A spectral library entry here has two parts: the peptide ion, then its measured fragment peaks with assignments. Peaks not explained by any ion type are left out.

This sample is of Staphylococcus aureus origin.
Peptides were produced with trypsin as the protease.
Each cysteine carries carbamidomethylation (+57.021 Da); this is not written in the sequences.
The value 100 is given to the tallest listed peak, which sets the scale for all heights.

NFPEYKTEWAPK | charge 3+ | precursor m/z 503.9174
	Mz=120.081 | h=67 | annotation=imm(F)
	Mz=129.102 | h=36 | annotation=y1-H2O
	Mz=130.086 | h=6 | annotation=y1-NH3
	Mz=136.076 | h=6 | annotation=imm(Y)
	Mz=147.113 | h=14 | annotation=y1
	Mz=159.091 | h=5 | annotation=imm(W)
	Mz=199.108 | h=22 | annotation=internal PE-CO
	Mz=226.155 | h=13 | annotation=y2-H2O
	Mz=227.103 | h=30 | annotation=internal PE
	Mz=234.124 | h=100 | annotation=a2
	Mz=244.166 | h=66 | annotation=y2
	Mz=245.091 | h=3 | annotation=b2-NH3
	Mz=245.127 | h=3 | annotation=internal FP
	Mz=262.118 | h=10 | annotation=b2
	Mz=292.165 | h=7 | annotation=internal YK
	Mz=315.203 | h=11 | annotation=y3
	Mz=390.166 | h=9 | annotation=internal PEY
	Mz=416.881 | h=25 | annotation=y10+++
	Mz=430.237 | h=2 | annotation=y7++
	Mz=488.209 | h=4 | annotation=b4
	Mz=501.283 | h=9 | annotation=y4
	Mz=511.770 | h=11 | annotation=y8++
	Mz=518.262 | h=5 | annotation=internal PEYK
	Mz=567.285 | h=17 | annotation=y9-H2O++
	Mz=576.291 | h=8 | annotation=y9++
	Mz=624.817 | h=54 | annotation=y10++
	Mz=630.326 | h=6 | annotation=y5
	Mz=731.373 | h=20 | annotation=y6
	Mz=748.348 | h=4 | annotation=internal PEYKTE
	Mz=779.371 | h=5 | annotation=b6
	Mz=859.469 | h=13 | annotation=y7
	Mz=1022.529 | h=21 | annotation=y8
	Mz=1151.568 | h=6 | annotation=y9
Conf.: high, 99%

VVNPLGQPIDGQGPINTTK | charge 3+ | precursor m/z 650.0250
	Mz=147.113 | h=15 | annotation=y1
	Mz=171.149 | h=42 | annotation=a2
	Mz=199.144 | h=33 | annotation=b2
	Mz=285.192 | h=11 | annotation=a3
	Mz=313.188 | h=29 | annotation=b3
	Mz=325.188 | h=13 | annotation=internal NPL
	Mz=349.208 | h=13 | annotation=y3
	Mz=396.224 | h=36 | annotation=internal PLGQ
	Mz=463.250 | h=31 | annotation=y4
	Mz=523.324 | h=11 | annotation=b5
	Mz=611.826 | h=10 | annotation=y12-H2O++
	Mz=620.831 | h=28 | annotation=y12++
	Mz=673.388 | h=42 | annotation=y6
	Mz=691.377 | h=21 | annotation=b7-NH3
	Mz=708.404 | h=64 | annotation=b7
	Mz=730.413 | h=100 | annotation=y7
	Mz=841.443 | h=11 | annotation=y8-NH3
	Mz=915.483 | h=35 | annotation=y9
	Mz=1013.488 | h=19 | annotation=y10-NH3
	Mz=1030.506 | h=81 | annotation=y10
	Mz=1240.657 | h=25 | annotation=y12
Conf.: high, 99%